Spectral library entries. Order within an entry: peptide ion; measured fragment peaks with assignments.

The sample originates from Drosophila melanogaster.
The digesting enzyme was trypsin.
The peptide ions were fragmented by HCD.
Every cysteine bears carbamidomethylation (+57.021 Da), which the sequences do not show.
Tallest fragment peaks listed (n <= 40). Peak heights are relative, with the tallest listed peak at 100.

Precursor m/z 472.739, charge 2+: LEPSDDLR
-----
102.056|19 (imm. E)
104.054|12
110.072|15
120.081|18
129.103|49
136.076|14
147.113|20
150.059|32
159.092|10
170.061|10
175.120|32 (y1)
185.165|19
187.091|43
199.181|10
210.080|11
213.160|13
215.086|9
215.140|70 (a2)
228.135|11
243.135|27 (b2)
244.167|32
260.162|11
288.204|63 (y2)
303.391|13
325.188|11
351.676|27 (y6²⁺)
390.211|14
403.231|10 (y3)
415.148|12 (int PSDD)
458.299|18
464.257|11
489.276|13
518.259|11 (y4)
605.291|39 (y5)
617.338|14
636.349|18
702.345|100 (y6)
729.450|11
732.364|38
760.390|9
-----
Chance of being right: 0.99

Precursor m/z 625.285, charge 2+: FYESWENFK
-----
120.082|100 (imm. F)
129.103|21 (y1-H2O)
136.076|79 (imm. Y)
147.114|7 (y1)
159.092|7 (imm. W)
169.134|15
175.120|57
185.093|9
185.166|6
212.104|9
213.088|27
217.138|9
265.119|6
283.145|78 (a2)
294.182|8 (y2)
303.386|8
303.407|22
311.140|12 (b2)
325.188|6
408.225|14 (y3)
519.257|6 (y4-H2O)
537.267|11 (y4)
567.326|49
615.836|7
676.378|6
723.350|10 (y5)
747.415|9
810.383|24 (y6)
823.398|7
862.406|9
921.415|10 (y7-H2O)
924.448|19
939.425|32 (y7)
961.479|7
973.604|12
1037.531|12
1046.566|15
1074.548|15
1102.489|11 (y8)
1152.555|8
-----
Chance of being right: 0.99

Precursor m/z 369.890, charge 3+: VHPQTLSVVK
-----
110.072|33 (imm. H)
120.081|11
129.103|55 (y1-H2O)
130.087|34 (y1-NH3)
136.076|31
147.113|66 (y1)
159.114|30 (int SV-CO)
166.062|23
171.114|15
175.120|11
187.109|39 (int SV)
197.129|19
199.109|9
209.104|8
209.140|10 (a2)
210.952|15
210.964|11
220.109|26
226.120|22 (int PQ)
228.172|12 (y2-H2O)
235.120|9 (int HP)
237.136|65 (b2)
246.182|77 (y2)
249.161|18
259.148|9
288.191|8
307.178|8
309.157|42 (int PQT-H2O)
310.141|9
315.691|9
327.167|31 (int PQT)
345.251|13 (y3)
432.283|100 (y4)
462.248|21 (b4)
496.290|14
545.285|26 (b5-H2O)
545.366|14 (y5)
563.295|26 (b5)
636.373|21
716.397|26
-----
Chance of being right: 0.99

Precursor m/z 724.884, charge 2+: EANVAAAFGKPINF
-----
104.054|33
120.082|55 (imm. F)
129.103|75
136.076|25
159.092|24
175.120|19
183.077|23 (b2-H2O)
183.150|25 (int PI-CO)
186.125|70 (int GK)
201.087|23 (b2)
205.098|34 (int FG)
209.282|100
211.145|17 (int PI)
214.120|29 (int NV)
263.104|26 (y2-NH3)
276.135|49 (int AFG)
280.131|38 (y2)
285.157|20 (int ANV)
297.121|68 (b3-H2O)
303.392|24
315.131|90 (b3)
325.189|19 (int PIN)
333.193|40 (int FGK)
351.167|18
368.194|38
386.204|25 (a4)
396.190|28 (b4-H2O)
414.201|28 (b4)
418.267|15
467.228|18 (b5-H2O)
485.236|17 (b5)
490.268|67 (y4)
543.332|15
675.386|42 (y6)
822.454|37 (y7)
893.490|43 (y8)
964.535|37 (y9)
1035.566|48 (y10)
1061.531|75
1130.652|15
-----
Chance of being right: 0.99